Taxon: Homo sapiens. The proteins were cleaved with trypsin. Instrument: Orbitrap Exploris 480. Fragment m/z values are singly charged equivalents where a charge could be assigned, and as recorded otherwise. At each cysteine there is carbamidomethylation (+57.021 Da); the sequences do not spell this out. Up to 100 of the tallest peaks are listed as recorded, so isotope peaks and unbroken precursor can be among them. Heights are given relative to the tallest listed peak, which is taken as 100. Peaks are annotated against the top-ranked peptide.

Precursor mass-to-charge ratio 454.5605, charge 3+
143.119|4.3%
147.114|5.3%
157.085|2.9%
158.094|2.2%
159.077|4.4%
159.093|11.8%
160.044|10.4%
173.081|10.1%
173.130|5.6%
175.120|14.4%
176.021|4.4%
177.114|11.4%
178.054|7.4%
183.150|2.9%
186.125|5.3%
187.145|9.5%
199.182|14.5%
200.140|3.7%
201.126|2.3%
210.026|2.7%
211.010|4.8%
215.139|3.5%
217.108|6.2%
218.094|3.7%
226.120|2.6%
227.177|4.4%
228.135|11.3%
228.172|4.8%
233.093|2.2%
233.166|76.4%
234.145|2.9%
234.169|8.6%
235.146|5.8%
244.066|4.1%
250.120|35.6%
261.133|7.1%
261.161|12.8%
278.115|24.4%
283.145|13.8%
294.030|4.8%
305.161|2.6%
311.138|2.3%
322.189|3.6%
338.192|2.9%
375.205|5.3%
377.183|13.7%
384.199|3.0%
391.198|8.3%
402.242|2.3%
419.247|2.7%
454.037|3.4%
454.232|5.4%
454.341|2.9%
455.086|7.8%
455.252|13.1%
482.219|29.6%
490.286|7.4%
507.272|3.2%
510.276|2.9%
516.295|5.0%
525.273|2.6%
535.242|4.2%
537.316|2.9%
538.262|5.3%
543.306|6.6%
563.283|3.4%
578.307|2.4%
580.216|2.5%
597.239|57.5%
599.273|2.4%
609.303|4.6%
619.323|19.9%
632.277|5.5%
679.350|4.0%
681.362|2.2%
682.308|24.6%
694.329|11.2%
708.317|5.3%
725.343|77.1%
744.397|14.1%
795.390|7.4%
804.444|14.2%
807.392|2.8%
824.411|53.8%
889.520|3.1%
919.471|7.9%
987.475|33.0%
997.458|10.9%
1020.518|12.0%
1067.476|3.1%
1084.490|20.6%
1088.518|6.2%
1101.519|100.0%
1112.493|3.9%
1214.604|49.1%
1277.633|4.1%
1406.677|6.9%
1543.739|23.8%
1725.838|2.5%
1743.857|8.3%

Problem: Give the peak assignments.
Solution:
mz,ion
175.120,y1 +R
322.189,y2 +F
578.307,y5 +QAG
1101.519,y9
1214.604,y10 +L
261.161,b2 +FL
158.094,y1-NH3
305.161,y2-NH3
1084.490,y9-NH3
233.166,a2
234.169,a2+i

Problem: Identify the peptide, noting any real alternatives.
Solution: FLCYLSQAGFR
ID confidence: 85%
Next best: something unlisted, probability 15%